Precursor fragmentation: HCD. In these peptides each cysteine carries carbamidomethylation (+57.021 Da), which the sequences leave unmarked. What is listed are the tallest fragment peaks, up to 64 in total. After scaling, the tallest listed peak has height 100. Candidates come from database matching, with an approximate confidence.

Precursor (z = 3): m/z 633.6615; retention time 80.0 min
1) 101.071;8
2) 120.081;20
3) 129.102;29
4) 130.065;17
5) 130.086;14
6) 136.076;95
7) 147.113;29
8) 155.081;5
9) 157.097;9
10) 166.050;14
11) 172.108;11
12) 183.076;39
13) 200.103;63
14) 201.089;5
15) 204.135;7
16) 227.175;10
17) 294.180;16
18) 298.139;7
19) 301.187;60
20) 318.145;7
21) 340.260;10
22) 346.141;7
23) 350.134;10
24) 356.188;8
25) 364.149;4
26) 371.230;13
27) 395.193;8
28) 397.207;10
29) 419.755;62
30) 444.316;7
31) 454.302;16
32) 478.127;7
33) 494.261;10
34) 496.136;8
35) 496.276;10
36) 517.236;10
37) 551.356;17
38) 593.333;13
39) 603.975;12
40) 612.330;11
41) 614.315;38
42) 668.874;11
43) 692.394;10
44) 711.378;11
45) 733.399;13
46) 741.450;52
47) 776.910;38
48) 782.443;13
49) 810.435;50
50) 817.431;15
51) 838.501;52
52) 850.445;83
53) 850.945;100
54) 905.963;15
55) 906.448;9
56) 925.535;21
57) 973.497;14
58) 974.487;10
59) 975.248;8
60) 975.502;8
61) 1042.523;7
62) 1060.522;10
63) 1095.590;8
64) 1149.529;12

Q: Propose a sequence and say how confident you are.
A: {"AQFSEIQMERQPPPLK": "90%"}

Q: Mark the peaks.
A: 147.113 [y1], 454.302 [y4], 551.356 [y5], 1095.590 [y9], 612.330 [y10++], 668.874 [y11++], 733.399 [y12++], 776.910 [y13++], 850.445 [y14++], 200.103 [b2], 129.102 [y1-H2O], 130.086 [y1-NH3], 905.963 [y15-NH3++], 183.076 [b2-NH3], 172.108 [a2], 346.141 [FSE-H2O internal], 364.149 [FSE internal], 101.071 [imm. Q], 120.081 [imm. F], 850.945 [y14++ M+1]

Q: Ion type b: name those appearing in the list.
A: b2.

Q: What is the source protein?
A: Thiol S-methyltransferase TMT1B (TMT1B, Q6UX53), residues 215 to 230.